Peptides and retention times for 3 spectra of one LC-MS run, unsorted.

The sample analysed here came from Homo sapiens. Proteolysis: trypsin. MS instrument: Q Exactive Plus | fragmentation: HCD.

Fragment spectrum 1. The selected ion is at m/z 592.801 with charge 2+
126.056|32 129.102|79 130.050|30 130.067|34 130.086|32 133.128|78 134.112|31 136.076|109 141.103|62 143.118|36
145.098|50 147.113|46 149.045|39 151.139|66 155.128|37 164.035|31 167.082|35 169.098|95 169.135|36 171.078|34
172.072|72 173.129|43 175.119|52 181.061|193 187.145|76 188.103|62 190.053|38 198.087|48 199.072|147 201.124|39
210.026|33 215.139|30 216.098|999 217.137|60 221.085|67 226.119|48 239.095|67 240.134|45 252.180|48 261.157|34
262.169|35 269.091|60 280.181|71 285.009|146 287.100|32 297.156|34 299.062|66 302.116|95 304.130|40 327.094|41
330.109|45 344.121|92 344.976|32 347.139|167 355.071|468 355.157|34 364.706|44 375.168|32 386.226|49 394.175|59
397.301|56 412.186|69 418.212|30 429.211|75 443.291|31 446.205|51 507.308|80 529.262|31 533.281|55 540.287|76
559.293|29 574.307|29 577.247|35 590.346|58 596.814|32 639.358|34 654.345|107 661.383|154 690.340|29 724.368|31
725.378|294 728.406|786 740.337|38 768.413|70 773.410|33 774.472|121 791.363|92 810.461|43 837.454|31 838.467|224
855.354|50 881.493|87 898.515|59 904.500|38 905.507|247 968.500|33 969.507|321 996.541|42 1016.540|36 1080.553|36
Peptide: SQMLAM[+15.9949]NIEK[+4.0251] [99%]
Peak assignments: 133.128 y1-H2O; 134.112 y1-NH3; 151.139 y1; 188.103 a2; 198.087 b2-H2O; 199.072 b2-NH3; 216.098 b2; 262.169 y2-H2O; 280.181 y2; 330.109 b3-NH3; 347.139 b3; 375.168 internal M[+15.9949]NI; 446.205 internal LAM[+15.9949]N; 507.308 y4; 540.287 y9-H2O²⁺; 590.346 y5-CH4SO; 654.345 y5; 661.383 y6-CH4SO; 725.378 y6; 774.472 y7-CH4SO; 838.467 y7; 905.507 y8-CH4SO; 969.507 y8
Eluted at 34.8 min

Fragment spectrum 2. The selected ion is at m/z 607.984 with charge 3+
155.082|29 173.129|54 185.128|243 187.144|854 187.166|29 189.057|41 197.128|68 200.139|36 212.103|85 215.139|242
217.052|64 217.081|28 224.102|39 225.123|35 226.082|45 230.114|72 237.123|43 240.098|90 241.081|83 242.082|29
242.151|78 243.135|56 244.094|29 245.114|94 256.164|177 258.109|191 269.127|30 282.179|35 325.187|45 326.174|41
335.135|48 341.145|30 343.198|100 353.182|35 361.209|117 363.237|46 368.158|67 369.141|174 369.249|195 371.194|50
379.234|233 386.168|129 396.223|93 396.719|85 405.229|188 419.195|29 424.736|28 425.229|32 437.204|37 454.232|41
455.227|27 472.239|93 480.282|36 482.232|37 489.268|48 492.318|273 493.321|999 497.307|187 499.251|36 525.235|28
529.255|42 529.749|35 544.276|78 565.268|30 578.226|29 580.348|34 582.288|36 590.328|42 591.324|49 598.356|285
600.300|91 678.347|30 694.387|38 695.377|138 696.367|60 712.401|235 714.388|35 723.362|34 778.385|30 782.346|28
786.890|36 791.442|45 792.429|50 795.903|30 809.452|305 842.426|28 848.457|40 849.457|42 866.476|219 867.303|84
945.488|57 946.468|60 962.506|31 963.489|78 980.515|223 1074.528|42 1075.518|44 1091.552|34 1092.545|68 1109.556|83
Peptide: TLQEQLENGPNTQLAR[+10.0083] [99%]
Peak assignments: 155.082 internal GP; 185.128 y1; 187.144 a2; 197.128 b2-H2O; 212.103 internal PN; 215.139 b2; 225.123 internal LE-H2O; 226.082 internal EN-H2O; 230.114 internal TQ; 240.098 internal QE-H2O; 242.151 internal LQ; 243.135 internal LE; 244.094 internal EN; 256.164 y2; 258.109 internal QE; 269.127 internal NGP; 325.187 b3-H2O; 326.174 b3-NH3; 343.198 b3; 353.182 internal LQE-H2O; 368.158 internal QEQ-H2O; 369.249 y3; 371.194 internal LQE; 386.168 internal QEQ; 396.223 y7-H2O²⁺; 396.719 y7-NH3²⁺; 405.229 y7²⁺; 424.736 y8-H2O²⁺; 425.229 y8-NH3²⁺; 454.232 b4-H2O; 472.239 b4; 480.282 y4-NH3; 497.307 y4; 499.251 internal LQEQ; 580.348 y5-H2O; 582.288 b5-H2O; 598.356 y5; 600.300 b5; 694.387 y6-H2O; 695.377 b6-H2O; 712.401 y6; 791.442 y7-H2O; 792.429 y7-NH3; 809.452 y7; 842.426 b7; 848.457 y8-H2O; 849.457 y8-H2O isotope; 866.476 y8; 962.506 y9-H2O; 963.489 y9-NH3; 980.515 y9; 1091.552 y10-H2O; 1109.556 y10
Eluted at 45.8 min

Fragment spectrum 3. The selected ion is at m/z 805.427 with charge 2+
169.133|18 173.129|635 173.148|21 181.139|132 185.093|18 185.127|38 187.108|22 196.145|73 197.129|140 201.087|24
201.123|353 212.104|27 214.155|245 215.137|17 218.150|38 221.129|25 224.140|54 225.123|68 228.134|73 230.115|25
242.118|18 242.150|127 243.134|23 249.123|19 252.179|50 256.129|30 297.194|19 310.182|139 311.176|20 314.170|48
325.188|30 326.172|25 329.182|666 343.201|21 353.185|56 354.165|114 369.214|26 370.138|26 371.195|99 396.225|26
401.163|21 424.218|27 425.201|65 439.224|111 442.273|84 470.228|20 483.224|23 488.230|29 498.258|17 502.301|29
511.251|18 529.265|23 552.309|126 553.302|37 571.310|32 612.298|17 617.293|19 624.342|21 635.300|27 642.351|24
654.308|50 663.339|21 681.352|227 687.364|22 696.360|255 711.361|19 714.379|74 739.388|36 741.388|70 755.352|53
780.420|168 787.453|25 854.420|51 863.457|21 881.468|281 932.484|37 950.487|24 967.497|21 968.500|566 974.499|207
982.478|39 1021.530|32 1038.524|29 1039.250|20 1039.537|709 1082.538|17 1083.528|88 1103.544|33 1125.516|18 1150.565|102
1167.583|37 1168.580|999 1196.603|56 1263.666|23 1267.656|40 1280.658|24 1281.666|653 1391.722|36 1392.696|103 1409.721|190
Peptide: TVQIEASTVEIEER[+6.0201] [99%]
Peak assignments: 173.129 a2; 181.139 y1; 201.087 internal EA; 201.123 b2; 214.155 internal QI-CO; 215.137 internal IE-CO; 225.123 internal IE-H2O; 228.134 internal VQ; 242.150 internal QI; 243.134 internal IE; 310.182 y2; 311.176 b3-H2O; 314.170 internal IEA; 329.182 b3; 353.185 internal QIE-H2O; 371.195 internal QIE; 439.224 y3; 552.309 y4; 553.302 b5-H2O; 571.310 b5; 624.342 b6-H2O; 642.351 b6; 663.339 y5-H2O; 681.352 y5; 696.360 y12-H2O²⁺; 780.420 y6; 863.457 y7-H2O; 881.468 y7; 950.487 y8-H2O; 968.500 y8; 1021.530 y9-H2O; 1039.537 y9; 1150.565 y10-H2O; 1168.580 y10; 1281.666 y11; 1391.722 y12-H2O; 1392.696 y12-NH3; 1409.721 y12
Eluted at 48.5 min